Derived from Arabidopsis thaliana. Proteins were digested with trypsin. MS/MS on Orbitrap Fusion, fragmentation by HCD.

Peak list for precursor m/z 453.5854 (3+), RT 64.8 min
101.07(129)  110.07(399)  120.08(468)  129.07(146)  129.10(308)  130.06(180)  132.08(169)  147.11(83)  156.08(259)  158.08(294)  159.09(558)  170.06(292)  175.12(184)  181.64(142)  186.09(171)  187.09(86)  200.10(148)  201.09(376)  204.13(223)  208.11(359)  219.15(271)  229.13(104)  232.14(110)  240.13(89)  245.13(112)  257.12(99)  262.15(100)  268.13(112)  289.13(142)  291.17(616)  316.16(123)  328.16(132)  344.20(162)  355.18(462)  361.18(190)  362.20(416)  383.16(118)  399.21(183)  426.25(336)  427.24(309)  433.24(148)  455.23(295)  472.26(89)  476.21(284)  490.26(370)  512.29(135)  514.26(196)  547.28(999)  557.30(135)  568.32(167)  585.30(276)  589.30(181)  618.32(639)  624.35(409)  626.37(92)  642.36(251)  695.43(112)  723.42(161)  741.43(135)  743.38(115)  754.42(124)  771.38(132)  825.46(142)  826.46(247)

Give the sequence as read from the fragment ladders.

A neutral mass of 1357.734 Da follows from the precursor at m/z 453.5854 with charge 3+.

y series, C-terminal residue first, counted from water plus a proton (19.018):
y1 147.11: +128.09 = K
y2 204.13: +57.02 = G
y3 291.17: +87.04 = S
y4 362.20: +71.03 = A
y5 433.24: +71.04 = A
y6 490.26: +57.02 = G
y7 547.28: +57.02 = G
y8 618.32: +71.04 = A
Last y -> MH+ (whole peptide): 740.42 = unidentified residues

For the b series, read from the N-terminus and start from a proton (1.007):
b? 472.26: +471.25 = unidentified residues
b? 642.36: +170.10 = a gap that may be A + V, or G + L/I (this step gives no order)
b? 741.43: +99.07 = V

Putting the steps together: [471.25 Da][170.10 Da]VAGGAASGK. This is not a full sequence.

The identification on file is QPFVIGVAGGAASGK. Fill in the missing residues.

The gap of 471.25 is QPFV, calculated 471.248.
The gap of 170.10 is IG, calculated 170.106.
The peptide's calculated mass is 1357.735 Da.

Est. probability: 99%
Marked peaks: [(101.07, "a(1)"), (120.08, "immonium F"), (129.07, "AG internal"), (129.10, "y(1)-18"), (147.11, "y(1)"), (186.09, "AGG internal"), (200.10, "GAA internal"), (204.13, "y(2)"), (208.11, "b(2)-18"), (245.13, "PF internal"), (257.12, "AGGA internal"), (291.17, "y(3)"), (344.20, "y(4)-18"), (355.18, "b(3)-18"), (362.20, "y(4)"), (433.24, "y(5)"), (455.23, "b(4)-17"), (472.26, "b(4)"), (490.26, "y(6)"), (547.28, "y(7)"), (568.32, "b(5)-17"), (618.32, "y(8)"), (624.35, "b(6)-18"), (642.36, "b(6)"), (723.42, "b(7)-18"), (741.43, "b(7)")]